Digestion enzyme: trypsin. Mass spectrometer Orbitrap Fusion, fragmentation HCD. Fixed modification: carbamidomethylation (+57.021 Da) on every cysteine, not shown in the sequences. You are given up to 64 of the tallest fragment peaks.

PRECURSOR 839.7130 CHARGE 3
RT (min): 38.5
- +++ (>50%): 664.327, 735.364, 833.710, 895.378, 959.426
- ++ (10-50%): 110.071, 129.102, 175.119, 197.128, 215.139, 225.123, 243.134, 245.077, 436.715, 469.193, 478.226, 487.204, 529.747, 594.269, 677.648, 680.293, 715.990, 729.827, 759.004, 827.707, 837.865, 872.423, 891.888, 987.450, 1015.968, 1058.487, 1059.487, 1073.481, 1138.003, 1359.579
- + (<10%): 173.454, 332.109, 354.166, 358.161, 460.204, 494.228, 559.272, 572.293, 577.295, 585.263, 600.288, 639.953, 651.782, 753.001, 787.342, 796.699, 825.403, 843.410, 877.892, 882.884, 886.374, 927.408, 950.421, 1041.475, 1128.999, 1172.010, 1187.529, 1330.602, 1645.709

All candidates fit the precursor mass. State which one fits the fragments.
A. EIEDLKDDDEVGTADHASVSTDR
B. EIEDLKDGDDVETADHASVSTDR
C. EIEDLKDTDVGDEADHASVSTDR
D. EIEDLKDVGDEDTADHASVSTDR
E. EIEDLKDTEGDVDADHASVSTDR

Candidate C, EIEDLKDTDVGDEADHASVSTDR.

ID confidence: 0.99
Interpreted peaks:
833.710	precursor-H2O+++
895.378	y17++
959.426	y18++
664.327	y6
735.364	y7
215.139	a2
729.827	y14++
436.715	y8++
175.119	y1
487.204	b4
872.423	y8
759.004	y21+++
594.269	y11++
837.865	y16++
469.193	b4-H2O
478.226	y4
680.293	y13++
243.134	b2
1138.003	y21++
1015.968	y19++
987.450	y9
110.071	imm(H)
245.077	ED internal
1059.487	b9
1073.481	y20++
225.123	b2-H2O
715.990	y20+++
1359.579	y13
529.747	y10++
1058.487	y10
891.888	b16++
577.295	y5
787.342	y15++
585.263	y11-H2O++
796.699	y22+++
1041.475	b9-H2O
354.166	b3-H2O
494.228	y9++
358.161	IED internal
927.408	b17++
600.288	b5
572.293	a5
950.421	y18-H2O++
886.374	y17-H2O++
843.410	b7
1330.602	b12
1187.529	y11
1128.999	y21-H2O++
651.782	y12++
1645.709	b15
825.403	b7-H2O
1172.010	b22++
882.884	b16-H2O++
332.109	DTD internal
460.204	KDTD internal